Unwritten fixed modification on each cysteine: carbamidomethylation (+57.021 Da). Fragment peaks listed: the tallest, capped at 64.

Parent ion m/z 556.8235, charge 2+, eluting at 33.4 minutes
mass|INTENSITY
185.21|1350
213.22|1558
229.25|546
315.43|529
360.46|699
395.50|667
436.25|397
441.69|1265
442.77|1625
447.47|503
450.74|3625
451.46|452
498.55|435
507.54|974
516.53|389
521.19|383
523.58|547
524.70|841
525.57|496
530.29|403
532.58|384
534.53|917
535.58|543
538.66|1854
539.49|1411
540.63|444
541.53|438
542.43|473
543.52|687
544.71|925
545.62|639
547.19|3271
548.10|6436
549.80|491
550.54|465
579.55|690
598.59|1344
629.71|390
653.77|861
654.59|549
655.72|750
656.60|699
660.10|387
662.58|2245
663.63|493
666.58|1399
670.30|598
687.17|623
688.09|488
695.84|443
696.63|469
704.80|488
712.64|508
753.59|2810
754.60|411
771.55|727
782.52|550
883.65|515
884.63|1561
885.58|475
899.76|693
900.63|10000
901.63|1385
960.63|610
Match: VLFSSNGGVVK(+6.02)
Certainty: very strong
Modifications: a heavy SILAC label on K11 | Formula: C44[13C]6H83N13O15 | Calculated mass: 1111.6333 Da | Explained intensity: 48% | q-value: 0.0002 | Protein's organism: Homo sapiens | Precursor neutral mass: 1111.632 Da
Marked peaks: 900.63 y9; 548.10 p-H2O^2+; 450.74 y9^2+; 753.59 y8; 213.22 b2; 666.58 y7; 901.63 y9 13C; 185.21 a2; 507.54 y10^2+; 534.53 b5; 360.46 b3; 579.55 y6; 960.63 b10; 883.65 y9-NH3; 754.60 y8 13C; 516.53 b5-H2O

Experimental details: The sample analysed here came from Homo sapiens. Recorded for this sample: strain: HCT116; material: cells; treatment: anti-FLAG immunoprecipitation (iChIP of p16INK4A locus). The digestion used trypsin. Measured on LTQ Orbitrap Velos (CID). Fragment tolerance: 0.5 m/z.